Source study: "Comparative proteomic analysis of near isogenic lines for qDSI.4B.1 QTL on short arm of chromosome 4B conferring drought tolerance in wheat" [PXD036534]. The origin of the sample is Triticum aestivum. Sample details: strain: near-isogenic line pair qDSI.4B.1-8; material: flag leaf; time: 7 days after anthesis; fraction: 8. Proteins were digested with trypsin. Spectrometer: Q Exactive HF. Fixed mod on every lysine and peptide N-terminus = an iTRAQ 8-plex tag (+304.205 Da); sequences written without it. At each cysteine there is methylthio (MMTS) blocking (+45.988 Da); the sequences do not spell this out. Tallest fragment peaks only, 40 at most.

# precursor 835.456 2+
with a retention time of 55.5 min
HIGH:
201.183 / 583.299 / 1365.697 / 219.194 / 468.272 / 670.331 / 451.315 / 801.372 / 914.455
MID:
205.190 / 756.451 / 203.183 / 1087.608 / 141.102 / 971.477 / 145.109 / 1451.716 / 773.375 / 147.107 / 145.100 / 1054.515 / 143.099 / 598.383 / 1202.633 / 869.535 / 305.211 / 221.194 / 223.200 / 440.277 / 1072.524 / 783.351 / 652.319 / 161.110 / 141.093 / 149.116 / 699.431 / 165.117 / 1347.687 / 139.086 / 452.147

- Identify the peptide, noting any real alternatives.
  {"YDSMLGTFK": "99%"}

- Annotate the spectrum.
  intact tag (305.211), a1 (440.277), y1 (451.315), b1 (468.272), b2 (583.299), y2 (598.383), b3-H2O (652.319), b3 (670.331), y3 (699.431), y4 (756.451), a4 (773.375), b4 (801.372), y5 (869.535), b5 (914.455), b6 (971.477), b7-H2O (1054.515), b7 (1072.524), y7 (1087.608), y8 (1202.633)